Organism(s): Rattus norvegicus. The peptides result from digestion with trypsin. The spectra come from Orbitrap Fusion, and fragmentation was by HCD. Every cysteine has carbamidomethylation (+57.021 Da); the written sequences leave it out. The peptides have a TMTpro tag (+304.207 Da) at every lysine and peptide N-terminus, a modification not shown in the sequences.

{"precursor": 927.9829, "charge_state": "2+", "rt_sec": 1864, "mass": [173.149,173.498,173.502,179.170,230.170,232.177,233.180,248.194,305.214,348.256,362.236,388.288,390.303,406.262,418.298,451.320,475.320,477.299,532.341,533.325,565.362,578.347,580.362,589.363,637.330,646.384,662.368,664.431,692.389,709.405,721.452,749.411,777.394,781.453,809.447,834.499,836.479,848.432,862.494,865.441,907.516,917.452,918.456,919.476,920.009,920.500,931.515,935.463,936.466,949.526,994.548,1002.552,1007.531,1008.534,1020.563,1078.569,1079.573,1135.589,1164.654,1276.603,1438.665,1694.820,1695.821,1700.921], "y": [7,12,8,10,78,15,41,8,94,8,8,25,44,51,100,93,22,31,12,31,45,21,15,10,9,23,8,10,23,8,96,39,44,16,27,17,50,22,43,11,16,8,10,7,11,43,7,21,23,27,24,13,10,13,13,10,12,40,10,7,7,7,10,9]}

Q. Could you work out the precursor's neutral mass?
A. From (m/z − 1.00728) × 2 we get 1853.951 Da.

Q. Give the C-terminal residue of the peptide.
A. The residue is lysine (K).

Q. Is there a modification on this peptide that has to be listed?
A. No, there is none to report.

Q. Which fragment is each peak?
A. y1 +K at 451.320, y2 +E at 580.362, y3 +E at 709.405, y5 +PN at 920.500, y6 +S at 1007.531, y7 +A at 1078.569, b1 +L at 418.298, b2 +D at 533.325, b3 +E at 662.368, b4 +D at 777.394, b5 +A at 848.432, b6 +S at 935.463, b6-H2O at 917.452, a1 at 390.303, precursor-NH3++ at 919.476, intact tag at 305.214, b6 isotope at 936.466, y7 isotope at 1079.573

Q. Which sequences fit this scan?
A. LDEDASPNEEK - high

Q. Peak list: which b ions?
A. b1, b2, b3, b4, b5 and b6.

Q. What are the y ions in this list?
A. y1, y2, y3, y5, y6 and y7.